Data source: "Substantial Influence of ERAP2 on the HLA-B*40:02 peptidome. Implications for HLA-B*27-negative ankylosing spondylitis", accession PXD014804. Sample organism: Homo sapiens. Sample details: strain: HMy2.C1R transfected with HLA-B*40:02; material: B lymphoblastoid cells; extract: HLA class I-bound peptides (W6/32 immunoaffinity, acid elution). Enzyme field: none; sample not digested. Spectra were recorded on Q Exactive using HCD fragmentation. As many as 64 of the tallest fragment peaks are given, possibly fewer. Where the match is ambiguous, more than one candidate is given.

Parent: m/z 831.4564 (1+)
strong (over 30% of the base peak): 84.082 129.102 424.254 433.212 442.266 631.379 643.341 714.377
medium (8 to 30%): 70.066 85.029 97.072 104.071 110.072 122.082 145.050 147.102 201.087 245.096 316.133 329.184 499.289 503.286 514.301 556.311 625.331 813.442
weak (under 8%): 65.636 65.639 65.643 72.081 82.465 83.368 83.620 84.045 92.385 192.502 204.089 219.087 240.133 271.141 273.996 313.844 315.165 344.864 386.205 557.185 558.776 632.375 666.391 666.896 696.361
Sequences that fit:
  AEKLGGSAV: high
Modified residues: none | Monoisotopic mass: 830.4498 Da | Share of listed intensity explained: 50% | Protein: Cofilin-1 (CFL1, P23528) | Species: Homo sapiens
Marked peaks: 72.08 imm. V, 84.05 imm. E-H2O, 84.08 imm. K-NH3, 201.09 b2, 315.17 y4-H2O, 329.18 b3, 424.25 b4-H2O, 442.27 b4, 499.29 b5, 503.29 y6, 556.31 b6, 625.33 b7-H2O, 631.38 y7, 643.34 b7, 696.36 b8-H2O, 714.38 b8, 813.44 precursor-H2O